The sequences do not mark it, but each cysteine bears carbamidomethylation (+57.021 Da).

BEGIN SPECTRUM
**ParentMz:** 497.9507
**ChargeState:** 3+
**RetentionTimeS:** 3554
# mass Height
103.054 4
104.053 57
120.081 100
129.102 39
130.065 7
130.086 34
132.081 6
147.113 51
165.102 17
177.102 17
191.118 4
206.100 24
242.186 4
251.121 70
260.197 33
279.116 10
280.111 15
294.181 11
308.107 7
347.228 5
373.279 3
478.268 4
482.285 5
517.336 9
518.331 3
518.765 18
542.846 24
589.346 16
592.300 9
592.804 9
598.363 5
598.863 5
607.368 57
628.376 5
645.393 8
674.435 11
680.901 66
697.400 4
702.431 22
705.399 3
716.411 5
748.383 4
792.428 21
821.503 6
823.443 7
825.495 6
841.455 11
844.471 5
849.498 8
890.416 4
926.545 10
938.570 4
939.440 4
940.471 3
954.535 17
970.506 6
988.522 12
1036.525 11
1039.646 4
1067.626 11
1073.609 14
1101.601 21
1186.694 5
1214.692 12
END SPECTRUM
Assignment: MFEARLVQGSILK, 99%
Theoretical neutral mass: 1490.8279 Da; Intensity explained: 57%; Bonds covered: 9 of 12; Protein: Proliferating cell nuclear antigen (PCNA, P12004); Protein positions: 1-13; Neutral mass: 1490.830 Da
Ions assigned: [(147.11, "y1"), (260.20, "y2"), (373.28, "y3"), (517.34, "y5"), (645.39, "y6"), (542.85, "y10^2"), (607.37, "y11^2"), (680.90, "y12^2"), (279.12, "b2"), (748.38, "b6"), (129.10, "y1-H2O"), (130.09, "y1-NH3"), (242.19, "y2-H2O"), (598.36, "y11-H2O^2"), (251.12, "a2"), (104.05, "Imm-M"), (120.08, "Imm-F"), (598.86, "y11-H2O^2 iso1")]

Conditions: Sampled organism(s): Homo sapiens. Sample conditions: strain: U2OS; treatment: hydroxyurea; time: 24 h; extract: His10-SUMO-2 conjugate purification (denaturing). The proteins were cleaved with trypsin. Fragmentation was carried out by HCD.